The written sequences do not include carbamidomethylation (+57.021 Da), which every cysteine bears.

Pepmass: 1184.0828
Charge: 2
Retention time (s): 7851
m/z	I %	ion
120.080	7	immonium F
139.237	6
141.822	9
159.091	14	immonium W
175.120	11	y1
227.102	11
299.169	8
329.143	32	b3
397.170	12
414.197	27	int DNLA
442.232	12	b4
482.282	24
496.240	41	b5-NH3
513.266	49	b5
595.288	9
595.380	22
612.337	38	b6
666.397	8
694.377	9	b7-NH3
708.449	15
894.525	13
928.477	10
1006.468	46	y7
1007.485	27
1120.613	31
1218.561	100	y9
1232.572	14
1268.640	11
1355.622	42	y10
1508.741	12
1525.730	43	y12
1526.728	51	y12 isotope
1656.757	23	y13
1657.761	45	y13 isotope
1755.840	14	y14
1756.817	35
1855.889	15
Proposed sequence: VDNLAVVMGLHPDYFTSFWR
Probability: 0.99
Other candidates: none in contention
Modifications: none
Chemical formula: C111H159N27O29S
Calculated mass: 2366.1518 Da
Mass error: -0.3 ppm
Backbone bonds with an ion: 10 of 19
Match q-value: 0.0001
Taxon: Homo sapiens
Observed mass: 2366.151 Da

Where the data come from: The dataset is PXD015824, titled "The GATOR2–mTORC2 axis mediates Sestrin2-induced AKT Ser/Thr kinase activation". Organism(s): Homo sapiens. Experimental condition: strain: HepG2; material: cell lysate; extract: anti-Flag pull-down; time: 24 h after adenovirus. Digest: trypsin. Spectra were acquired by HCD fragmentation; the instrument was Orbitrap Fusion.